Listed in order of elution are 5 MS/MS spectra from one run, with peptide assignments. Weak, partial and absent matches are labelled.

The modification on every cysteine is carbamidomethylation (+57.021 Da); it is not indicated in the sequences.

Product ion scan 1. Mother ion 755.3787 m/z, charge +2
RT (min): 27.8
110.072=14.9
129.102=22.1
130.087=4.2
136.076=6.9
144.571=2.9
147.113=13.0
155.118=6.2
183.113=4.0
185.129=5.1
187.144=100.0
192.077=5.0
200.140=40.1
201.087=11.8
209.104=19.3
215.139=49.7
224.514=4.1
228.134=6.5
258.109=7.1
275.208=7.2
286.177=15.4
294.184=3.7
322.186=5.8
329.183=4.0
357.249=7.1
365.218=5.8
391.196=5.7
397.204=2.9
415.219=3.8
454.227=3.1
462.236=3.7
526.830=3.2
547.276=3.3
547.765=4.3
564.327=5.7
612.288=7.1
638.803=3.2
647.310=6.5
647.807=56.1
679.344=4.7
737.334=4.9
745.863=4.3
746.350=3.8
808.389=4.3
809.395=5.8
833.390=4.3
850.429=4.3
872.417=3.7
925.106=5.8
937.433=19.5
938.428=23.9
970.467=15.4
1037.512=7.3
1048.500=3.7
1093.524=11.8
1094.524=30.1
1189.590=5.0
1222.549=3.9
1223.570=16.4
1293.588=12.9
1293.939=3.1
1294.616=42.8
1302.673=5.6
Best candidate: TIAEGVEEDFNRK as its M+2 isotope, probability 0.99
Identified fragments:
110.072=14.9 unassigned
129.102=22.1 y1-H2O
130.087=4.2 y1-NH3
136.076=6.9 unassigned
144.571=2.9 unassigned
147.113=13.0 y1
155.118=6.2 unassigned
183.113=4.0 unassigned
185.129=5.1 unassigned
187.144=100.0 a2
192.077=5.0 unassigned
200.140=40.1 unassigned
201.087=11.8 unassigned
209.104=19.3 unassigned
215.139=49.7 b2
224.514=4.1 unassigned
228.134=6.5 unassigned
258.109=7.1 AEG internal
275.208=7.2 unassigned
286.177=15.4 b3
294.184=3.7 unassigned
322.186=5.8 unassigned
329.183=4.0 unassigned
357.249=7.1 unassigned
365.218=5.8 unassigned
391.196=5.7 unassigned
397.204=2.9 b4-H2O
415.219=3.8 b4
454.227=3.1 b5-H2O
462.236=3.7 unassigned
526.830=3.2 unassigned
547.276=3.3 y9++
547.765=4.3 unassigned
564.327=5.7 y4
612.288=7.1 unassigned
638.803=3.2 y11-NH3++
647.310=6.5 y11++
647.807=56.1 y11++ 13C
679.344=4.7 y5
737.334=4.9 unassigned
745.863=4.3 p-NH3++
746.350=3.8 unassigned
808.389=4.3 y6
809.395=5.8 y6 13C
833.390=4.3 unassigned
850.429=4.3 unassigned
872.417=3.7 unassigned
925.106=5.8 unassigned
937.433=19.5 y7
938.428=23.9 y7 13C
970.467=15.4 unassigned
1037.512=7.3 unassigned
1048.500=3.7 unassigned
1093.524=11.8 y9
1094.524=30.1 y9 13C
1189.590=5.0 unassigned
1222.549=3.9 y10
1223.570=16.4 unassigned
1293.588=12.9 y11
1293.939=3.1 unassigned
1294.616=42.8 unassigned
1302.673=5.6 unassigned

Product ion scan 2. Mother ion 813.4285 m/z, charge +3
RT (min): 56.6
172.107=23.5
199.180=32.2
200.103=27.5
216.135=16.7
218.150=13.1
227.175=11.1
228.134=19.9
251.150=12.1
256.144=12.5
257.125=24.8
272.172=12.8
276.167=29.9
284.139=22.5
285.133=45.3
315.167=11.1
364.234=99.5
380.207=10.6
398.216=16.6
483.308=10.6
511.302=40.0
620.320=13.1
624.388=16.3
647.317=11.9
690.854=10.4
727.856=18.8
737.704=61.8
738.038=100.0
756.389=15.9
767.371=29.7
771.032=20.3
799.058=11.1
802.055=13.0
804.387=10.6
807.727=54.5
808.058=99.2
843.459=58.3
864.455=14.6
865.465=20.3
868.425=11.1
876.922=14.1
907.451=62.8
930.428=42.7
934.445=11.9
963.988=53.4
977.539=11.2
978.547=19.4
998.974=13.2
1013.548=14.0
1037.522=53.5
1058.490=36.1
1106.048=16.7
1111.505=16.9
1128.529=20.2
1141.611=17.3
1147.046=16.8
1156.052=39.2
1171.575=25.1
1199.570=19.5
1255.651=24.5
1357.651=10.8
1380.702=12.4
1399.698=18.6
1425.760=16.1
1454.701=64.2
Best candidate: IIHFIGSSKPWLQYFNTETR as its M+1 isotope, probability 0.99
Identified fragments:
172.107=23.5 unassigned
199.180=32.2 a2
200.103=27.5 unassigned
216.135=16.7 unassigned
218.150=13.1 unassigned
227.175=11.1 b2
228.134=19.9 unassigned
251.150=12.1 unassigned
256.144=12.5 unassigned
257.125=24.8 unassigned
272.172=12.8 unassigned
276.167=29.9 y2
284.139=22.5 unassigned
285.133=45.3 unassigned
315.167=11.1 unassigned
364.234=99.5 b3
380.207=10.6 unassigned
398.216=16.6 IHF internal
483.308=10.6 a4
511.302=40.0 b4
620.320=13.1 unassigned
624.388=16.3 b5
647.317=11.9 unassigned
690.854=10.4 unassigned
727.856=18.8 y11++
737.704=61.8 y18+++
738.038=100.0 y18+++ 13C
756.389=15.9 unassigned
767.371=29.7 y6
771.032=20.3 unassigned
799.058=11.1 unassigned
802.055=13.0 unassigned
804.387=10.6 unassigned
807.727=54.5 unassigned
808.058=99.2 unassigned
843.459=58.3 unassigned
864.455=14.6 unassigned
865.465=20.3 unassigned
868.425=11.1 unassigned
876.922=14.1 unassigned
907.451=62.8 y15++
930.428=42.7 y7
934.445=11.9 unassigned
963.988=53.4 y16++
977.539=11.2 unassigned
978.547=19.4 unassigned
998.974=13.2 unassigned
1013.548=14.0 unassigned
1037.522=53.5 y17++
1058.490=36.1 y8
1106.048=16.7 y18++
1111.505=16.9 unassigned
1128.529=20.2 unassigned
1141.611=17.3 unassigned
1147.046=16.8 unassigned
1156.052=39.2 unassigned
1171.575=25.1 y9
1199.570=19.5 unassigned
1255.651=24.5 unassigned
1357.651=10.8 y10
1380.702=12.4 unassigned
1399.698=18.6 unassigned
1425.760=16.1 unassigned
1454.701=64.2 y11

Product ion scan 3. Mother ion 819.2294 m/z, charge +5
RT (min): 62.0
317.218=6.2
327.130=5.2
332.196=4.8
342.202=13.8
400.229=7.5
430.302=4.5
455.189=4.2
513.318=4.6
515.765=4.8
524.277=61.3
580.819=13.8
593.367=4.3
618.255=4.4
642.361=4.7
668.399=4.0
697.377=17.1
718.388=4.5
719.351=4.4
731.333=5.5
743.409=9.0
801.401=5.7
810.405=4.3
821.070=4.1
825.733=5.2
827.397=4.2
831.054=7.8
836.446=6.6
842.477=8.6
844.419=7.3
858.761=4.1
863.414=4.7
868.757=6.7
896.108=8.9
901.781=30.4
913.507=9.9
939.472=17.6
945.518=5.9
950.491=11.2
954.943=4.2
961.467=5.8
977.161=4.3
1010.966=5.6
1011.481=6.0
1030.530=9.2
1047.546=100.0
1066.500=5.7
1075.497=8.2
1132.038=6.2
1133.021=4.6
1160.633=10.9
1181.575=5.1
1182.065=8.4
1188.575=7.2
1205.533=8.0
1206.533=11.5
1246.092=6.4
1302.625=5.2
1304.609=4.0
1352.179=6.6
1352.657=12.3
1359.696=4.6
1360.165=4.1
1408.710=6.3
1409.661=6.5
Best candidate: VLEVNLQGNKNWNEADGKHNAEIEIILPNDQYLLGK as its M+3 isotope, probability 0.55; else VLEVNLQGNKNWN(+0.98)EADGKHNAEIEIILPNDQYLLGK as its M+2 isotope, probability 0.05; else VLEVNLQGNKN(+0.98)WNEADGKHNAEIEIILPNDQYLLGK as its M+2 isotope, probability 0.05; else VLEVNLQGN(+0.98)KNWNEADGKHNAEIEIILPNDQYLLGK as its M+2 isotope, probability 0.05
A deamidated peptide is hard to tell from a heavier isotope of the unmodified one.
Identified fragments, assuming the first:
317.218=6.2 y3
327.130=5.2 PND internal
332.196=4.8 unassigned
342.202=13.8 b3
400.229=7.5 unassigned
430.302=4.5 y4
455.189=4.2 PNDQ internal
513.318=4.6 unassigned
515.765=4.8 y9-NH3++
524.277=61.3 y9++
580.819=13.8 y10++
593.367=4.3 y5
618.255=4.4 PNDQY internal
642.361=4.7 unassigned
668.399=4.0 b6
697.377=17.1 unassigned
718.388=4.5 unassigned
719.351=4.4 unassigned
731.333=5.5 PNDQYL internal
743.409=9.0 unassigned
801.401=5.7 unassigned
810.405=4.3 unassigned
821.070=4.1 b22+++
825.733=5.2 unassigned
827.397=4.2 unassigned
831.054=7.8 unassigned
836.446=6.6 y7
842.477=8.6 unassigned
844.419=7.3 unassigned
858.761=4.1 b23+++
863.414=4.7 unassigned
868.757=6.7 unassigned
896.108=8.9 unassigned
901.781=30.4 b24+++
913.507=9.9 unassigned
939.472=17.6 b25+++
945.518=5.9 unassigned
950.491=11.2 y8
954.943=4.2 unassigned
961.467=5.8 unassigned
977.161=4.3 b26+++
1010.966=5.6 unassigned
1011.481=6.0 unassigned
1030.530=9.2 y9-NH3
1047.546=100.0 y9
1066.500=5.7 unassigned
1075.497=8.2 unassigned
1132.038=6.2 unassigned
1133.021=4.6 unassigned
1160.633=10.9 y10
1181.575=5.1 unassigned
1182.065=8.4 unassigned
1188.575=7.2 unassigned
1205.533=8.0 unassigned
1206.533=11.5 unassigned
1246.092=6.4 unassigned
1302.625=5.2 unassigned
1304.609=4.0 unassigned
1352.179=6.6 unassigned
1352.657=12.3 unassigned
1359.696=4.6 unassigned
1360.165=4.1 unassigned
1408.710=6.3 b25++
1409.661=6.5 unassigned

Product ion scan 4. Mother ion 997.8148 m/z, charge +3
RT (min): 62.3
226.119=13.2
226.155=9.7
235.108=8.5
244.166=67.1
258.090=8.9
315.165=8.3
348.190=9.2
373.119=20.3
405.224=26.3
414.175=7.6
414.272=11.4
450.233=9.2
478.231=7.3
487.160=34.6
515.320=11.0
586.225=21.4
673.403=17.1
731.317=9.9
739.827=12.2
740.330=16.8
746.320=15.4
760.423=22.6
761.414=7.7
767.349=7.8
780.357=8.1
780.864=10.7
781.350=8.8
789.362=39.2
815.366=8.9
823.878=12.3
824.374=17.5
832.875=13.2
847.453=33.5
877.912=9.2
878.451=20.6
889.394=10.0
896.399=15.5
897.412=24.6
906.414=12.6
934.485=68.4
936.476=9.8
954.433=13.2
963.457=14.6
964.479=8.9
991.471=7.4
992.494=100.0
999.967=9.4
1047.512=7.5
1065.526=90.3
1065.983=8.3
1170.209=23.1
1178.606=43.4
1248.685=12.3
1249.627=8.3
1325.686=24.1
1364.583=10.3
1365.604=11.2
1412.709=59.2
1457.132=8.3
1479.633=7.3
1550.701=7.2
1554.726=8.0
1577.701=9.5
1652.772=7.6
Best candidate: TFRPFTGANPCDNVSFIMSSSGTTGLPK as its M+2 isotope, probability 0.99
Identified fragments:
226.119=13.2 unassigned
226.155=9.7 y2-H2O
235.108=8.5 SF internal
244.166=67.1 y2
258.090=8.9 PC internal
315.165=8.3 unassigned
348.190=9.2 SFI internal
373.119=20.3 PCD internal
405.224=26.3 b3
414.175=7.6 unassigned
414.272=11.4 y4
450.233=9.2 unassigned
478.231=7.3 unassigned
487.160=34.6 NPCD internal
515.320=11.0 y5
586.225=21.4 unassigned
673.403=17.1 unassigned
731.317=9.9 b13-NH3++
739.827=12.2 b13++
740.330=16.8 b13++ 13C
746.320=15.4 unassigned
760.423=22.6 y8
761.414=7.7 unassigned
767.349=7.8 unassigned
780.357=8.1 b14-H2O++
780.864=10.7 b14-H2O++ 13C
781.350=8.8 unassigned
789.362=39.2 b14++
815.366=8.9 unassigned
823.878=12.3 b15-H2O++
824.374=17.5 b15-H2O++ 13C
832.875=13.2 b15++
847.453=33.5 y9
877.912=9.2 unassigned
878.451=20.6 b8
889.394=10.0 unassigned
896.399=15.5 unassigned
897.412=24.6 b16-H2O++
906.414=12.6 b16++
934.485=68.4 y10
936.476=9.8 unassigned
954.433=13.2 b17-NH3++
963.457=14.6 y27+++
964.479=8.9 unassigned
991.471=7.4 p-NH3+++
992.494=100.0 b9
999.967=9.4 unassigned
1047.512=7.5 y11-H2O
1065.526=90.3 y11
1065.983=8.3 unassigned
1170.209=23.1 unassigned
1178.606=43.4 y12
1248.685=12.3 unassigned
1249.627=8.3 unassigned
1325.686=24.1 y13
1364.583=10.3 unassigned
1365.604=11.2 unassigned
1412.709=59.2 y14
1457.132=8.3 unassigned
1479.633=7.3 unassigned
1550.701=7.2 unassigned
1554.726=8.0 unassigned
1577.701=9.5 unassigned
1652.772=7.6 unassigned

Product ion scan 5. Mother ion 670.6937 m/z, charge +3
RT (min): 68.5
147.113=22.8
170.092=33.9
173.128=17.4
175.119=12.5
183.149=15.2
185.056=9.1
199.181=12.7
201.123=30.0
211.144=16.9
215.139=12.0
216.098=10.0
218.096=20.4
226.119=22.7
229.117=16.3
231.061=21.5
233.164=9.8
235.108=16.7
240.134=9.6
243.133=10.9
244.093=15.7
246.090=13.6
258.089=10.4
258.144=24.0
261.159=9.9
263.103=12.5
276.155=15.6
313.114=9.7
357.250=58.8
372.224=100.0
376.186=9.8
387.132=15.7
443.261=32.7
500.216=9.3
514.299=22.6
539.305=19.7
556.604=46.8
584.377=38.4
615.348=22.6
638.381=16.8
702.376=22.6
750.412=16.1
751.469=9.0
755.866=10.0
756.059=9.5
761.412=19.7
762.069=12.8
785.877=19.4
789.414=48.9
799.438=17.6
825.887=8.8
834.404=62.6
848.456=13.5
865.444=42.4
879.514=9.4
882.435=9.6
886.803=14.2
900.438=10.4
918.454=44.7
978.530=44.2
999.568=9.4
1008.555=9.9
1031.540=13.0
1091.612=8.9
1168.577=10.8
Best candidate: VKDFFLDIIESSTAAPQK as its M+1 isotope, probability 0.99
Identified fragments:
147.113=22.8 y1
170.092=33.9 unassigned
173.128=17.4 unassigned
175.119=12.5 unassigned
183.149=15.2 unassigned
185.056=9.1 unassigned
199.181=12.7 unassigned
201.123=30.0 unassigned
211.144=16.9 b2-NH3
215.139=12.0 unassigned
216.098=10.0 unassigned
218.096=20.4 unassigned
226.119=22.7 unassigned
229.117=16.3 unassigned
231.061=21.5 unassigned
233.164=9.8 unassigned
235.108=16.7 unassigned
240.134=9.6 AAP internal
243.133=10.9 unassigned
244.093=15.7 unassigned
246.090=13.6 unassigned
258.089=10.4 unassigned
258.144=24.0 y2-NH3
261.159=9.9 unassigned
263.103=12.5 unassigned
276.155=15.6 unassigned
313.114=9.7 unassigned
357.250=58.8 unassigned
372.224=100.0 y3
376.186=9.8 FLD internal
387.132=15.7 unassigned
443.261=32.7 y4
500.216=9.3 unassigned
514.299=22.6 y5
539.305=19.7 unassigned
556.604=46.8 unassigned
584.377=38.4 unassigned
615.348=22.6 y6
638.381=16.8 unassigned
702.376=22.6 y7
750.412=16.1 b6
751.469=9.0 unassigned
755.866=10.0 unassigned
756.059=9.5 unassigned
761.412=19.7 unassigned
762.069=12.8 unassigned
785.877=19.4 unassigned
789.414=48.9 y8
799.438=17.6 unassigned
825.887=8.8 unassigned
834.404=62.6 unassigned
848.456=13.5 unassigned
865.444=42.4 b7
879.514=9.4 unassigned
882.435=9.6 y16-H2O++
886.803=14.2 unassigned
900.438=10.4 y9-H2O
918.454=44.7 y9
978.530=44.2 b8
999.568=9.4 unassigned
1008.555=9.9 unassigned
1031.540=13.0 y10
1091.612=8.9 b9
1168.577=10.8 unassigned

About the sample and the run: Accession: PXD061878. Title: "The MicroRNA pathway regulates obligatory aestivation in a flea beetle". Material from Psylliodes chrysocephalus was analysed. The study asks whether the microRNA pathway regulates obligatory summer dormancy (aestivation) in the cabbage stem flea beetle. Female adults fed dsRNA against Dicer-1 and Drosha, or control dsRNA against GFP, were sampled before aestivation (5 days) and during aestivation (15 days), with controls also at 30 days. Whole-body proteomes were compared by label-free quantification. Sample conditions: material: whole body, adult females (pool of 4). The protein sample was treated with trypsin for digestion. Tandem mass spectra were obtained on Q Exactive by means of HCD fragmentation.